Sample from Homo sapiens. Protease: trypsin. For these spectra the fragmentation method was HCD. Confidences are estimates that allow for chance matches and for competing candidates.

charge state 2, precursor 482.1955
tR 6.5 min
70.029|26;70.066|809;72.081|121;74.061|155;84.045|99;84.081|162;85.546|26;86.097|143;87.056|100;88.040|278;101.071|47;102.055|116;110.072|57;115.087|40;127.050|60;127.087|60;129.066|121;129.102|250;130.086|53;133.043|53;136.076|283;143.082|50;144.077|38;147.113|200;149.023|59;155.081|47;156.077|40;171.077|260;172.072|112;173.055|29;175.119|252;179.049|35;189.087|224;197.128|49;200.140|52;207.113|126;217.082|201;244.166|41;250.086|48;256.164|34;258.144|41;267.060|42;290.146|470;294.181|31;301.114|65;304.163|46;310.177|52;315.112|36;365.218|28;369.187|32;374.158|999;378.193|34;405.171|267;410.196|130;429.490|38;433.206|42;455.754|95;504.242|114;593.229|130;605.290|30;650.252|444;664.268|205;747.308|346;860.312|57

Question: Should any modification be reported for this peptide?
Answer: Yes, this peptide carries carbamidomethylation on C5.

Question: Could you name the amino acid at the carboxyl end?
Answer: R (arginine).

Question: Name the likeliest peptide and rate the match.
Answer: TDPGC[Carbamidomethyl]EER
Confidence in the match: confident
Lower-ranked matches: n/a

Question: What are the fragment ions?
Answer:
175.12	y1+ +R
304.16	y2+ +E
433.21	y3+ +E
593.23	y4+ +C[Carbamidomethyl]
650.25	y5+ +G
747.31	y6+ +P
374.16	y6++
217.08	b2+ +TD
74.06	a1+
189.09	a2+
127.09	internal PG-CO
155.08	internal PG
315.11	internal PGC[Carbamidomethyl]
70.07	immonium P
84.05	immonium E-H2O
88.04	immonium D
102.06	immonium E
133.04	immonium C(cam)